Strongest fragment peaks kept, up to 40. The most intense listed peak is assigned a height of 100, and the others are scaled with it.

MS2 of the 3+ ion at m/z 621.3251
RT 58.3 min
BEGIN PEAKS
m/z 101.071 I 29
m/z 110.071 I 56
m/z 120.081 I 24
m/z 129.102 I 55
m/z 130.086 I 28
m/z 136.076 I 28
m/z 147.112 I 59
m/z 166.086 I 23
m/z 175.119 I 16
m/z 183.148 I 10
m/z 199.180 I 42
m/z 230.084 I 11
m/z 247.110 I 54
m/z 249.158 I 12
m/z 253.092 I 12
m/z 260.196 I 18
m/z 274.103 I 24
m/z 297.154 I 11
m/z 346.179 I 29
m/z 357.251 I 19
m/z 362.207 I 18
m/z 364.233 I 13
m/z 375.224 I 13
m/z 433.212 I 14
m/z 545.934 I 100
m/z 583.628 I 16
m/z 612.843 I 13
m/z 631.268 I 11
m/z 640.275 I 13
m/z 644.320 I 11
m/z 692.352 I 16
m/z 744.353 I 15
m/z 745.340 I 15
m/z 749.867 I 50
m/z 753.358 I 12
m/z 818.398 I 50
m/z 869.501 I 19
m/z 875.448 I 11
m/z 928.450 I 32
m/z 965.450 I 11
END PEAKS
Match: ILHDADRIHSEMSPLK [0.99]
Modified residues: none
Mass error: +1.0 ppm
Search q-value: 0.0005
Precursor neutral mass: 1860.953 Da
Labelled peaks:
BEGIN PEAKS
m/z 101.071 I 29 <unknown>
m/z 110.071 I 56 <immonium H>
m/z 120.081 I 24 <unknown>
m/z 129.102 I 55 <y1-H2O>
m/z 130.086 I 28 <y1-NH3>
m/z 136.076 I 28 <unknown>
m/z 147.112 I 59 <y1>
m/z 166.086 I 23 <unknown>
m/z 175.119 I 16 <unknown>
m/z 183.148 I 10 <unknown>
m/z 199.180 I 42 <a2>
m/z 230.084 I 11 <unknown>
m/z 247.110 I 54 <unknown>
m/z 249.158 I 12 <unknown>
m/z 253.092 I 12 <int(HD)>
m/z 260.196 I 18 <y2>
m/z 274.103 I 24 <unknown>
m/z 297.154 I 11 <unknown>
m/z 346.179 I 29 <unknown>
m/z 357.251 I 19 <y3>
m/z 362.207 I 18 <unknown>
m/z 364.233 I 13 <b3>
m/z 375.224 I 13 <unknown>
m/z 433.212 I 14 <unknown>
m/z 545.934 I 100 <y14^3+>
m/z 583.628 I 16 <y15^3+>
m/z 612.843 I 13 <unknown>
m/z 631.268 I 11 <unknown>
m/z 640.275 I 13 <unknown>
m/z 644.320 I 11 <b11^2+>
m/z 692.352 I 16 <y12^2+>
m/z 744.353 I 15 <b13-H2O^2+>
m/z 745.340 I 15 <unknown>
m/z 749.867 I 50 <y13^2+>
m/z 753.358 I 12 <b13^2+>
m/z 818.398 I 50 <y14^2+>
m/z 869.501 I 19 <unknown>
m/z 875.448 I 11 <unknown>
m/z 928.450 I 32 <y8>
m/z 965.450 I 11 <unknown>
END PEAKS

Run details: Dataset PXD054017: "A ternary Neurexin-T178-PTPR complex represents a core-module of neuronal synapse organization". Species listed for the study: Mus musculus and Rattus norvegicus. The sample: material: brain membrane fraction; treatment: none (input membranes); method: Q Exactive HF-X, HCD top25. Digestion was done with trypsin. Frag. method: HCD.